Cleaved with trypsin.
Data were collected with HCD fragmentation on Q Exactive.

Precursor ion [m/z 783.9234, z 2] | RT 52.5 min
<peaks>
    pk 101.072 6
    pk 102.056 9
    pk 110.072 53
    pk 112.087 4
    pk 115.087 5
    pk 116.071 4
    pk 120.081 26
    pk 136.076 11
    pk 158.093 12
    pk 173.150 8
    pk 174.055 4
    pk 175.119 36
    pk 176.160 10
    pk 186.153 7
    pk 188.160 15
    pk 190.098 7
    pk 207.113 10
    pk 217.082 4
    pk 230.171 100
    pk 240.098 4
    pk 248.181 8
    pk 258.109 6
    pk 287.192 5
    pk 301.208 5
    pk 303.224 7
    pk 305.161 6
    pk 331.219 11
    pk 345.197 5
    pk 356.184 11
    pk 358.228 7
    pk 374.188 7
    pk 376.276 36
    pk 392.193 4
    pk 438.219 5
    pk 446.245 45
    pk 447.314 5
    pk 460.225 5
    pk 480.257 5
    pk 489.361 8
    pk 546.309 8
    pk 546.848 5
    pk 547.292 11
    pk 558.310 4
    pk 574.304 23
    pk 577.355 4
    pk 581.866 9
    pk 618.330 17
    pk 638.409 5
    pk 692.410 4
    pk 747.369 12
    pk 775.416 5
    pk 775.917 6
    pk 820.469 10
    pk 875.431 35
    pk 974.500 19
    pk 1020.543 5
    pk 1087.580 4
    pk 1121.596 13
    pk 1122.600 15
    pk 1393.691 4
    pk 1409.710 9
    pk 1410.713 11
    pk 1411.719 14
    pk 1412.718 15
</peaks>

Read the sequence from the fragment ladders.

A neutral mass of 1565.832 Da follows from the precursor at m/z 783.9234 with charge 2+.

From the C-terminus, the y series, with water plus one proton (19.018) as its origin:
y1 175.119: +156.101 = R
y 480.257: +305.138 = a gap of unknown composition
y 692.410: +212.153 = a gap that fits L/I + V (order open)
y 820.469: +128.059 = Q
y 1020.543: +200.074 = a gap that fits A + E (order open)
y 1121.596: +101.053 = T
Remaining mass between the last y ion and MH+: 445.24 = a gap that fits D + T, or E + S, after taking off the terminal +229.16 (order open)

The b ladder begins at 1.007 (a proton) and is read from the N-terminus:
b1 331.219: +330.212 = T with the terminal +229.16
b2 446.245: +115.026 = D
b3 547.292: +101.047 = T
b4 618.330: +71.038 = A
b5 747.369: +129.039 = E
b6 875.431: +128.062 = Q
b7 974.500: +99.069 = V
b8 1087.580: +113.080 = L/I

What the steps support is (+229.16)-TDTAEQVL[305.138]R; they leave the rest open. Read L as L or I.

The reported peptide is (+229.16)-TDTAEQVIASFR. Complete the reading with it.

ASF accounts for the 305.138 gap (calc. 305.138).
The peptide's calculated mass is 1565.825 Da.

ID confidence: firm, 99%
Fragment annotation:
imm Q: 101.07
imm E: 102.06
imm R-NH3: 112.09
imm F: 120.08
y1-NH3: 158.09
y1: 175.12
whole tag: 230.17
a1: 303.22
y2-NH3: 305.16
b1: 331.22
y3-NH3: 392.19
b2: 446.25
y4: 480.26
b3: 547.29
b4: 618.33
y6: 692.41
b5: 747.37
y7: 820.47
b6: 875.43
b7: 974.50
y9: 1020.54
b8: 1087.58
y10: 1121.60
y10 13C: 1122.60